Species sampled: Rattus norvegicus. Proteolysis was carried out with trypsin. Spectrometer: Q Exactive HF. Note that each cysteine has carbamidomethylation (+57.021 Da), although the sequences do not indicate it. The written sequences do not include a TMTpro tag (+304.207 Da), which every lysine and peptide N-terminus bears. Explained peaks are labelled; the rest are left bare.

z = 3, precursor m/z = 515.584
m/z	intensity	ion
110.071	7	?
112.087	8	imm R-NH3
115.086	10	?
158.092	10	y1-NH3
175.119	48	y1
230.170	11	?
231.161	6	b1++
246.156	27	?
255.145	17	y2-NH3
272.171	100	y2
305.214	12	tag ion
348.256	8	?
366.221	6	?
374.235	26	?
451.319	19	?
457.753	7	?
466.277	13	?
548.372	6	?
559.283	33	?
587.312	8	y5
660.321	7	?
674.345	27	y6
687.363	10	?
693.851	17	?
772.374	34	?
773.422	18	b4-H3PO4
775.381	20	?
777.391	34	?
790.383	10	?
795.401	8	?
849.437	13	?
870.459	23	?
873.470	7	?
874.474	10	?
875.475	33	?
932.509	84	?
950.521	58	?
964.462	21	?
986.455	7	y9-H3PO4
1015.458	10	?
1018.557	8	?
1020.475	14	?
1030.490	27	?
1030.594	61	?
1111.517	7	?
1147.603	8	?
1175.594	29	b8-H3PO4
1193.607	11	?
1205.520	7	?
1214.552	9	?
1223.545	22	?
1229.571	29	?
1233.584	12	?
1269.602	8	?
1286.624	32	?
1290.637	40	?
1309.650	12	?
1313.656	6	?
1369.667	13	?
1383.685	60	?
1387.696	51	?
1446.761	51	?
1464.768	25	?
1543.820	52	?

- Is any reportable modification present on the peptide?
  Reportable modification: yes; phosphorylation on S3.

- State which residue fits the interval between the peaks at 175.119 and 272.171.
  A difference of 97.052 is observed; it matches proline (P), residue mass 97.053.

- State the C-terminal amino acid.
  It is arginine (R).

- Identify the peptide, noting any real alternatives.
  RQS[Phospho]DSSVEPR [very strong, 98%]

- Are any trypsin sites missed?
  Uncut after R1; total 1.

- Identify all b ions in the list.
  b1.

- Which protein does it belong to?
  Solute carrier family 35 member F6 (Slc35f6, Q5RKH7), residues 74 to 83.

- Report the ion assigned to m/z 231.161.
  The ion b1++ gives the peak at m/z 231.161; it corresponds to the first residue (R), charge 2+.